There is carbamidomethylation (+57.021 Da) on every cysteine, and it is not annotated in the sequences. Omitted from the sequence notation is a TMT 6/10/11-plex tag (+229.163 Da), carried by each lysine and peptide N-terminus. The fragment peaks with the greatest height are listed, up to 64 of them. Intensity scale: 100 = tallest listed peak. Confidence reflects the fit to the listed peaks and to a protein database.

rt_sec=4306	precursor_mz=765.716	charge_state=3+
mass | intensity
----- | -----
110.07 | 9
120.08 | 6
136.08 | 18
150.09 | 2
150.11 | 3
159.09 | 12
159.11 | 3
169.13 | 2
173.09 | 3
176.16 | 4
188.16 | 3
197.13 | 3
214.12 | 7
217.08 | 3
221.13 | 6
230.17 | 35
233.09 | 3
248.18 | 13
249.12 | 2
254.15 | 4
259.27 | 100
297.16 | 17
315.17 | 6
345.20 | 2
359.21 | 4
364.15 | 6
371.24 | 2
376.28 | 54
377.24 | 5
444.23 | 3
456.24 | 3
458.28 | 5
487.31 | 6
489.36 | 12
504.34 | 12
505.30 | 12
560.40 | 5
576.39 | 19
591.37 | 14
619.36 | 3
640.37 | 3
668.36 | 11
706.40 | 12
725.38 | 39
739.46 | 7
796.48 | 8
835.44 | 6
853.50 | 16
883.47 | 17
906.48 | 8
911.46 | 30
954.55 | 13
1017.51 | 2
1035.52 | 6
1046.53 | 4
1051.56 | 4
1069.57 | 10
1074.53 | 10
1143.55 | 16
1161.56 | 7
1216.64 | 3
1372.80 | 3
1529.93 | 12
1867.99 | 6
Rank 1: FQYGWYSVEAEDSQK
Est. probability: 0.99
PTMs: only the fixed ones | Elemental formula: C100[13C]8H153N21[15N]2O32 | Matched intensity: 50% | Backbone bonds with an ion: 14 of 14 | Protein's organism: Bacillus subtilis | Measured neutral mass: 2294.126 Da | Residues whose order the peaks leave open: none
Explained peaks:
ion	m/z
y1	376.28
b4	725.38
whole tag	230.17
b5	911.46
immonium Y	136.08
a5	883.47
b7-H2O	1143.55
y3	591.37
immonium W	159.09
y4	706.40
b2	505.30
y2	504.34
b3	668.36
b6	1074.53
y6	906.48
b7	1161.56
y5	835.44
immonium F	120.08
y7	1035.52
y2-NH3	487.31
b1	377.24
a6	1046.53
a3	640.37
y7-H2O	1017.51

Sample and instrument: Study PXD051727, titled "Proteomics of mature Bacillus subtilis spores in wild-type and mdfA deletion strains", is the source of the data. Source organism: Bacillus subtilis PY79. Experimental condition: strain: PY79; material: mature spores; extract: high pH reversed-phase peptide fraction; fraction: 4. Digestion enzyme: trypsin. Instrument: Orbitrap Fusion.